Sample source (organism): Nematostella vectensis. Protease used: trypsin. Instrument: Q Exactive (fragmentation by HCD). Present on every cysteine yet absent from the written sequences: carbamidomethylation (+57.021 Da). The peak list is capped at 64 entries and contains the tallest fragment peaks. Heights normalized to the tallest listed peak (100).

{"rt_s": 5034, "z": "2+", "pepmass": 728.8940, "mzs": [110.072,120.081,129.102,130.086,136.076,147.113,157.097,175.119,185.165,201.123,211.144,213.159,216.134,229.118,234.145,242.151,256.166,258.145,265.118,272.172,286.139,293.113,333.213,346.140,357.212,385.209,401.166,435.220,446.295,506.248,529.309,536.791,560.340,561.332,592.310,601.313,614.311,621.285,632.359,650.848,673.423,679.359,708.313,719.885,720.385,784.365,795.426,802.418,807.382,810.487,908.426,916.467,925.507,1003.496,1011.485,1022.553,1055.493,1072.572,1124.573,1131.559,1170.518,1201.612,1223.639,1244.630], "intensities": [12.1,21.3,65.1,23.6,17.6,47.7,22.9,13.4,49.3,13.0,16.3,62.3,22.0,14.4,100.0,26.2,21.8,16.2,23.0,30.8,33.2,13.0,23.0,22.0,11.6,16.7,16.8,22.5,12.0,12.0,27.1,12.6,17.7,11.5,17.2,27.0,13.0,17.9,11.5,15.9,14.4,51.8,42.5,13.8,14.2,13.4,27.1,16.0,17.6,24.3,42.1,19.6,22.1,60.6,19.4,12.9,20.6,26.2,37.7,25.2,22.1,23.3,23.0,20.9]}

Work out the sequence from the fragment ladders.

The 2+ precursor at m/z 728.8940 corresponds to a neutral mass of 1455.773 Da.

y series from the C-terminal end, starting value H2O + H+ (19.018):
y1 147.113: +128.095 = K
y2 234.145: +87.032 = S
y3 333.213: +99.068 = V
y4 446.295: +113.082 = L/I
y5 560.340: +114.045 = N
y6 673.423: +113.083 = L/I
y7 810.487: +137.064 = H
y8 925.507: +115.020 = D
y9 1072.572: +147.065 = F
y10 1201.612: +129.040 = E
Last y -> MH+ (whole peptide): 255.17 = a gap, perhaps R + V

Start at 1.007 (a proton) and follow the b series from the N-terminus:
b? 157.097: +156.090 = a gap, perhaps R, or G + V
b? 256.166: +99.069 = V
b? 385.209: +129.043 = E
b? 784.365: +399.156 = a gap of unknown composition
b? 1011.485: +227.120 = a gap, perhaps A + R, or L/I + N, or Q + V
b? 1124.573: +113.088 = L/I
b? 1223.639: +99.066 = V
Step from the final b ion to the whole peptide (MH+ - H2O): 215.13 = a gap, perhaps K + S

Reading, N- to C-terminus: <156.090>VEFDHLNLVSK (unresolved stretches are given as masses). I and L are not distinguished.

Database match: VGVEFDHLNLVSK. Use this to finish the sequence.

The gap of 156.090 is VG, calculated 156.090.
The peptide's calculated mass is 1455.772 Da.

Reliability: 99%
Marked peaks:
  110.072 imm H
  120.081 imm F
  129.102 a2
  130.086 y1-NH3
  147.113 y1
  157.097 b2
  185.165 internal LV-CO
  201.123 internal VE-CO
  213.159 internal LV
  216.134 y2-H2O
  229.118 internal VE
  234.145 y2
  256.166 b3
  286.139 internal GVE
  333.213 y3
  357.212 a4
  385.209 b4
  446.295 y4
  506.248 b9²⁺
  536.791 y9²⁺
  560.340 y5
  592.310 y10-H2O²⁺
  601.313 y10²⁺
  650.848 y11²⁺
  673.423 y6
  679.359 y12²⁺
  719.885 precursor-H2O²⁺
  720.385 precursor-NH3²⁺
  784.365 b7
  810.487 y7
  925.507 y8
  1011.485 b9
  1072.572 y9
  1124.573 b10
  1201.612 y10
  1223.639 b11